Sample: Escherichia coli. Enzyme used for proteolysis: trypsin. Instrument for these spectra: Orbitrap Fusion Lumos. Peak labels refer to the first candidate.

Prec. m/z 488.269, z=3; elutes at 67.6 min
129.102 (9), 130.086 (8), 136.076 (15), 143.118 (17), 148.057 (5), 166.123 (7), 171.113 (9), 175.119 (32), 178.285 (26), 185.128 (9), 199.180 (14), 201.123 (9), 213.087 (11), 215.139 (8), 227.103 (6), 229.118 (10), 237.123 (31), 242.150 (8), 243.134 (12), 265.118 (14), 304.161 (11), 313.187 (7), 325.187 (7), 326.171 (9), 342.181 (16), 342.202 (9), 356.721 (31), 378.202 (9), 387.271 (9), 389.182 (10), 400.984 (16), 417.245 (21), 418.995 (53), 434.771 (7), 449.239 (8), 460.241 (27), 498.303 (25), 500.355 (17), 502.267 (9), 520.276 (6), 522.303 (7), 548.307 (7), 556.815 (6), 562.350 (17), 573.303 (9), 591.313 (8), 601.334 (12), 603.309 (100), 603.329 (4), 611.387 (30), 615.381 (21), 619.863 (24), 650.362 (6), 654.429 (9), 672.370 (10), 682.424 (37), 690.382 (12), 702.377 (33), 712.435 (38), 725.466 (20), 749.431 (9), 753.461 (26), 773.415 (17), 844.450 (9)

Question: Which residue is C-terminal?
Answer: Arginine, written R.

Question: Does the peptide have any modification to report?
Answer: No modification to report.

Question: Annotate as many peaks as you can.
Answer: 175.119 (y1 +R), 304.161 (y2 +E), 417.245 (y3 +L), 603.309 (y5 +DA), 702.377 (y6 +V), 773.415 (y7 +A), 844.450 (y8 +A), 265.118 (b2 +TY), 378.202 (b3 +L), 449.239 (b4 +A), 548.307 (b5 +V), 690.382 (b7 +AA), 601.334 (b6-H2O), 672.370 (b7-H2O), 237.123 (a2), 242.150 (int AVA), 313.187 (int AVAA), 136.076 (imm Y)

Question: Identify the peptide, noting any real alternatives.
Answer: TYLAVAAAVDALER (99%)

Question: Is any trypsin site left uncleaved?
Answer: The peptide contains none.

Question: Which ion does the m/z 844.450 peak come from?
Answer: The signal at m/z 844.450 is annotated y8: the last 8 residues (AAVDALER), charge 1+.

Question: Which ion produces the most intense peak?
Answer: At m/z 603.309: y5, corresponding to the last 5 residues (DALER), charge 1+.